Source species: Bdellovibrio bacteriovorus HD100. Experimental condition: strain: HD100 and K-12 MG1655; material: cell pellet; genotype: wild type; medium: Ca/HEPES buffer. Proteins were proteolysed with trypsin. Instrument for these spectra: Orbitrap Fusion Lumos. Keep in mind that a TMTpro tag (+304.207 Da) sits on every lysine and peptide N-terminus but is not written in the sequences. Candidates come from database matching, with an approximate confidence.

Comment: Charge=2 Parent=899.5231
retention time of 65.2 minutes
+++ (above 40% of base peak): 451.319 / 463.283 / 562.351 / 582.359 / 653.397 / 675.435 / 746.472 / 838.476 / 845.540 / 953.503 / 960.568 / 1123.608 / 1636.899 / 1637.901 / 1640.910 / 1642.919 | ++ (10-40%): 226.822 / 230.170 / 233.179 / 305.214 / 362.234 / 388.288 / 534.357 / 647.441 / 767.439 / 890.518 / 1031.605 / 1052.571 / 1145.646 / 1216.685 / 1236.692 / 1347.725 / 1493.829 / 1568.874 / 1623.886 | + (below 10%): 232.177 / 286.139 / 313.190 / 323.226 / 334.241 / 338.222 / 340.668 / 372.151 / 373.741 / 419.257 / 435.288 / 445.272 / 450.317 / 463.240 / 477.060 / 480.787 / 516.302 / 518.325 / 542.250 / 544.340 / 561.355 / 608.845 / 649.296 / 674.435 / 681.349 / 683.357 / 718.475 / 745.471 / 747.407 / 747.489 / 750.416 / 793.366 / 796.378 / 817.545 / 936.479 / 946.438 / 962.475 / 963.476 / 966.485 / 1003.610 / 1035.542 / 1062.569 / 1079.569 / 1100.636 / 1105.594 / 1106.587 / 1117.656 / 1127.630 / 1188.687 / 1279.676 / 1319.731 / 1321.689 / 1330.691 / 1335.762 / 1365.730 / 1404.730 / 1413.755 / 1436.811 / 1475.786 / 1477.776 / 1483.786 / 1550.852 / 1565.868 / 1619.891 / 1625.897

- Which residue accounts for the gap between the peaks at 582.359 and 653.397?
  The distance between the peaks is 71.038, which fits the residue mass of alanine (A), 71.037.

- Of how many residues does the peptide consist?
  It contains 12 residues.

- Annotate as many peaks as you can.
  451.319 [y1], 582.359 [y2], 653.397 [y3], 767.439 [y4], 838.476 [y5], 953.503 [y6], 1052.571 [y7], 1123.608 [y8], 1236.692 [y9], 1335.762 [y10], 1436.811 [y11], 362.234 [b1], 463.283 [b2], 562.351 [b3], 675.435 [b4], 746.472 [b5], 845.540 [b6], 960.568 [b7], 1031.605 [b8], 1145.646 [b9], 1216.685 [b10], 1347.725 [b11], 750.416 [y4-NH3], 936.479 [y6-NH3], 1035.542 [y7-NH3], 1105.594 [y8-H2O], 1106.587 [y8-NH3], 445.272 [b2-H2O], 544.340 [b3-H2O], 1127.630 [b9-H2O], 1330.691 [b11-NH3], 334.241 [a1], 435.288 [a2], 534.357 [a3], 647.441 [a4], 718.475 [a5], 817.545 [a6], 1003.610 [a8], 1117.656 [a9], 1188.687 [a10], 1319.731 [a11], 890.518 [prec-H2O++], 286.139 [internal AVD], 372.151 [internal DANA], 305.214 [cleaved tag]

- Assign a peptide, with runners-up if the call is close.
  #1 GTVIAVDANAMK, probability 99%

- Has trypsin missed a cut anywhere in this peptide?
  None were missed.

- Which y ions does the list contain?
  y1, y2, y3, y4, y5, y6, y7, y8, y9, y10 and y11.

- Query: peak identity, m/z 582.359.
  The peak at m/z 582.359 is assigned to y2, which represents the last 2 residues (MK), charge 1+.

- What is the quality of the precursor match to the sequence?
  The calculated value is m/z 899.5231, and the resulting error is +0.1 ppm.